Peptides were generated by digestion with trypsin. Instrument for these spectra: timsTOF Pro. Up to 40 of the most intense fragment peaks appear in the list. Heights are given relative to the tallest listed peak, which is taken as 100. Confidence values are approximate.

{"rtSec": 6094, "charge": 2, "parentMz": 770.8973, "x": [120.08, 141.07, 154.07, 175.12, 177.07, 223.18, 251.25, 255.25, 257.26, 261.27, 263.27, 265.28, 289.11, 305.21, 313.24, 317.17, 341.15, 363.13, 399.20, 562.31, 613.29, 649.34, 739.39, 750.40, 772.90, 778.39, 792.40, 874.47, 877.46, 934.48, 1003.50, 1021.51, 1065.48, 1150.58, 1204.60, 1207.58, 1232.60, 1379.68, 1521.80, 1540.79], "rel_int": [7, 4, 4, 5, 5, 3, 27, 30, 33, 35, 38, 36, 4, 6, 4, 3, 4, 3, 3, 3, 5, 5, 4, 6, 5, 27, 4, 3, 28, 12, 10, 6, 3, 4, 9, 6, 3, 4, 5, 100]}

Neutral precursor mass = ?
Neutral mass = 2 × (m/z − 1.00728) = 1539.780 Da.

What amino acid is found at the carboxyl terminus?
Leucine or isoleucine, written L/I.

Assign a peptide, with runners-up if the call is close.
[TMTpro]-EQSEVGSM[Oxidation]GALL
How sure: confident, 99%

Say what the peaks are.
562.31 is b2, 649.34 is b3, 778.39 is b4, 877.46 is b5, 934.48 is b6, 1021.51 is b7, 1003.50 is b7-H2O, 1207.58 is b9-H2O, 1232.60 is b10-CH4SO, 750.40 is a4, 305.21 is whole tag